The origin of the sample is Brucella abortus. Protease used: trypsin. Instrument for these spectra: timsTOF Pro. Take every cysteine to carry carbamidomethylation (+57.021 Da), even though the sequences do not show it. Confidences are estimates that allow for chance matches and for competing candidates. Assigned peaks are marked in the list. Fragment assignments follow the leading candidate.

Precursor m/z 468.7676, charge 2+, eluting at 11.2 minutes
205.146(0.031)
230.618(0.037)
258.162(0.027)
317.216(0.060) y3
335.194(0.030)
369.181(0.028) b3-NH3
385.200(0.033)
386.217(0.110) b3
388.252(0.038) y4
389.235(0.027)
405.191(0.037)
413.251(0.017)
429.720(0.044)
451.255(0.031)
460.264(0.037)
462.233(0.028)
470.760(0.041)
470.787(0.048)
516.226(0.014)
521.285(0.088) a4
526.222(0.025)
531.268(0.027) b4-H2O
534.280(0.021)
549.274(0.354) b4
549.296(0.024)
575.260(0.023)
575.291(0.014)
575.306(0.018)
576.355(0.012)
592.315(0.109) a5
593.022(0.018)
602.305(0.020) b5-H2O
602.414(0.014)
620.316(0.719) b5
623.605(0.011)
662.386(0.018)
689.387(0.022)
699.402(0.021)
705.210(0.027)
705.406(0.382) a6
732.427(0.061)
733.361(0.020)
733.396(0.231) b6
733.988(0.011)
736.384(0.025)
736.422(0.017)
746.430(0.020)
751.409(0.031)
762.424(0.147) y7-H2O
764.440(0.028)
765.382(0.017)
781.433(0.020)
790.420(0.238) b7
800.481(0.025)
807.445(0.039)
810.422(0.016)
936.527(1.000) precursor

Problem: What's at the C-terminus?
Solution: Lysine, K.

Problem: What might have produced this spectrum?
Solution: RTQYALGK
Est. probability: 0.99

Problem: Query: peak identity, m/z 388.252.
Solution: The signal at m/z 388.252 is annotated y4: the last 4 residues (ALGK), charge 1+.

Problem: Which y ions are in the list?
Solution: y3 and y4.

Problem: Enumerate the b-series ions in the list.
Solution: b3, b4, b5, b6 and b7.